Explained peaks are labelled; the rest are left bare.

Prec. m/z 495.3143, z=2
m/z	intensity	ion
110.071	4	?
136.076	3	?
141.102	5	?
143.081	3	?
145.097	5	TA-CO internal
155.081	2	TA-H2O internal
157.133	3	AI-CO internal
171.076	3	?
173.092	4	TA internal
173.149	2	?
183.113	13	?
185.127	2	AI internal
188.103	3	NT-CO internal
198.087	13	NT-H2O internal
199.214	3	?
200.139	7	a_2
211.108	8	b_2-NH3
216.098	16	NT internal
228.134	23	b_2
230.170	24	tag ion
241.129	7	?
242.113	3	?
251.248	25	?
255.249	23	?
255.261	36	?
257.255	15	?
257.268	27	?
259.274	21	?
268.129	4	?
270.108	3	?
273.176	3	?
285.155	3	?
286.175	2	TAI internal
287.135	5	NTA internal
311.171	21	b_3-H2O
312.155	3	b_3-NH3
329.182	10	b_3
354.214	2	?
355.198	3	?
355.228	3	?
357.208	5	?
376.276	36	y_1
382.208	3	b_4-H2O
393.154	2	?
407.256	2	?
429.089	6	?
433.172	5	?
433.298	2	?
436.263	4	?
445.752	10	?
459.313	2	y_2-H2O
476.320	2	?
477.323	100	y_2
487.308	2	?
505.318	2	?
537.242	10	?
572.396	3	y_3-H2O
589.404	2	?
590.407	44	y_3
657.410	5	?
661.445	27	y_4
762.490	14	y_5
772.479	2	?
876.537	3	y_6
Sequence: INTAITK(tmt)
Certainty: high
Modified residues: a TMT 6/10/11-plex tag on K7
Intensity explained: 58%
Bonds covered: 6 of 6
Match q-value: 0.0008
Protein: H15 domain-containing protein (A0A3Q2DNP9)
Residues: 73-79
Species: Cyprinodon variegatus

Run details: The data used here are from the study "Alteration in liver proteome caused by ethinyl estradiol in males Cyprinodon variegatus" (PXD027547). The sample was taken from Cyprinodon variegatus. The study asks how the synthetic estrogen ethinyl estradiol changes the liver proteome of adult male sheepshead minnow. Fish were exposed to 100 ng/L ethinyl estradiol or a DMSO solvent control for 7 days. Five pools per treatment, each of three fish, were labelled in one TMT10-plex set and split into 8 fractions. Sample details: run type: fraction series; material: liver; sex: male; TMT mix: 5 ethinyl estradiol 100 ng/L pools and 5 solvent control (DMSO) pools; time: 7 days exposure. The proteins had been digested by trypsin. Note that the instrument was LTQ Orbitrap Elite.